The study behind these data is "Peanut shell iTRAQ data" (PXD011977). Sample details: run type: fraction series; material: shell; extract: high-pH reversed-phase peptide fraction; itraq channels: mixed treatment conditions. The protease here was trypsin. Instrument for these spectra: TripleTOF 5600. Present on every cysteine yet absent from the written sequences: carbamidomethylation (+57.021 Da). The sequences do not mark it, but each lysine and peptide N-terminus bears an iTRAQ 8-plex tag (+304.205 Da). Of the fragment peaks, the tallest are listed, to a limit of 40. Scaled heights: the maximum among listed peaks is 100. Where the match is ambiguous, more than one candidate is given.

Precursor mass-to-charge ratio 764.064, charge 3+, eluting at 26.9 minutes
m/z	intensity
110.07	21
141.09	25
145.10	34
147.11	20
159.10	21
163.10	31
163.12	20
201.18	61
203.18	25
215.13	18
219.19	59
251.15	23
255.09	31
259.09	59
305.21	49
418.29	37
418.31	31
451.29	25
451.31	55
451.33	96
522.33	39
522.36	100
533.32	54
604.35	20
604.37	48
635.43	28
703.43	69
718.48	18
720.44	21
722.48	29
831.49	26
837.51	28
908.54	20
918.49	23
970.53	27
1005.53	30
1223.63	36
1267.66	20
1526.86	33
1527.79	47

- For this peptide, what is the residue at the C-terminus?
  Lysine, i.e. K.

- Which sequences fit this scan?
  LN[Deamidated]AVQSSFDDADSIAK, secure

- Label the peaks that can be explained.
  y2 at 522.36, y3 at 635.43, y4 at 722.48, y5 at 837.51, y6 at 908.54, b2 at 533.32, b3 at 604.37, b4 at 703.43, b5 at 831.49, b7 at 1005.53, b9 at 1267.66

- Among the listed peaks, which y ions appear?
  y2, y3, y4, y5 and y6.